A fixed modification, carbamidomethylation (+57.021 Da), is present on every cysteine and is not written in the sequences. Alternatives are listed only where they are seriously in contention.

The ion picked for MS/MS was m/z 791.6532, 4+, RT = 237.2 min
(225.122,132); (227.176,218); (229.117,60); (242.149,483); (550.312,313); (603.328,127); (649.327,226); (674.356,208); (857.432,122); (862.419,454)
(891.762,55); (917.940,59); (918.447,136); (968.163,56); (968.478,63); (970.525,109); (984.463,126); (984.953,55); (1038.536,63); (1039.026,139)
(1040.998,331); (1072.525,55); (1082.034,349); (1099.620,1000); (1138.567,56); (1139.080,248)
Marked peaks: y4+ = 603.328; y5+ +A = 674.356; y15++ = 862.419; y17++ +DE = 984.463; y18++ +L = 1040.998; b2+ +LL = 227.176; b8+ = 857.432; b9+ +L = 970.525; y16-H2O++ = 917.940; y16-NH3++ = 918.447
Proposed peptide: LLLSAPDM(+15.99)LLLDEPTNHLDADSVAWLER (very likely)
Formula: C140H223N35O46S; Monoisotopic mass: 3162.5907 Da; Error: -2.2 ppm; Matched intensity: 36%; Cleavages seen: 8 of 27; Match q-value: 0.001; Source protein: Energy-dependent translational throttle protein EttA (ettA, Q88Q24); Location: 176-203; Protein's organism: Pseudomonas putida; Neutral mass: 3162.584 Da

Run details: This one is from Pseudomonas putida KT2440. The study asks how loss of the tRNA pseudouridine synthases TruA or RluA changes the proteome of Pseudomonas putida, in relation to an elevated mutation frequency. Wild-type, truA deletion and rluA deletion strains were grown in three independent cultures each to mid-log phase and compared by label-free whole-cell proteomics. The sample: strain: PaW85 (KT2440 isogenic); material: whole cells; genotype: rluA deletion; medium: M9 glucose + casamino acids; time: mid-log phase. Peptides were produced with trypsin as the protease. Instrument for these spectra: LTQ Orbitrap XL.